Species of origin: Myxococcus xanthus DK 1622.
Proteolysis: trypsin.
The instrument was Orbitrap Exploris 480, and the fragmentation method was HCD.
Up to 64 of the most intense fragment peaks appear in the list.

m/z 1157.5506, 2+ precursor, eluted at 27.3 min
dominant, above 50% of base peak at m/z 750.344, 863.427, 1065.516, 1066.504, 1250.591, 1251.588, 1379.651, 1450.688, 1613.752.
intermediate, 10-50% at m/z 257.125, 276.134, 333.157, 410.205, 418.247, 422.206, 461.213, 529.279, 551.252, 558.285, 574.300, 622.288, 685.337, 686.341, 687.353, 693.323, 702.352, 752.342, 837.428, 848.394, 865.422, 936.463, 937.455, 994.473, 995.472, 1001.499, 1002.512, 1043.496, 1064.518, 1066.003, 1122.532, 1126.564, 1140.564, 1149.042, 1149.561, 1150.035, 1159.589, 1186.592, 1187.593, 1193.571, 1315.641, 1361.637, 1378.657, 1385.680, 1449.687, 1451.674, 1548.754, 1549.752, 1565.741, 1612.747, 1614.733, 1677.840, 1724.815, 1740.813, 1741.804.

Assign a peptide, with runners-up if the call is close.
LAGGFQQYAQGQAMLGAAEGM[+15.9949]AK
Estimated confidence: high, 99%

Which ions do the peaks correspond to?
| m/z | ion |
|---|---|
| 1251.588 | y13 M+1 |
| 1250.591 | y13 |
| 750.344 | y8 |
| 1065.516 | y11 |
| 863.427 | y9 |
| 1451.674 | b14 |
| 422.206 | y4 |
| 865.422 | b8 |
| 622.288 | y6 |
| 1449.687 | y15 |
| 995.472 | y10 M+1 |
| 994.473 | y10 |
| 1378.657 | y14 |
| 551.252 | y5 |
| 1549.752 | y16-CH4SO M+1 |
| 702.352 | b7 |
| 1612.747 | y16 |
| 1385.680 | y15-CH4SO |
| 574.300 | b6 |
| 936.463 | b9 |
| 1187.593 | y13-CH4SO M+1 |
| 1064.518 | b10 |
| 693.323 | y7 |
| 1186.592 | y13-CH4SO |
| 1548.754 | y16-CH4SO |
| 1361.637 | y14-NH3 |
| 461.213 | internal GFQQ |
| 685.337 | b7-NH3 |
| 848.394 | b8-NH3 |
| 1193.571 | y12 |
| 1740.813 | y17 |
| 257.125 | internal QQ |
| 276.134 | internal FQ |
| 333.157 | internal GFQ |
| 837.428 | a8 |
| 1149.042 | parent-NH3(2+) |

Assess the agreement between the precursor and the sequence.
The deviation from the calculated m/z of 1157.5514 is -0.7 ppm.

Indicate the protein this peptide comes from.
Antifreeze protein (MXAN_5582, Q1D0V2), residues 243 to 265.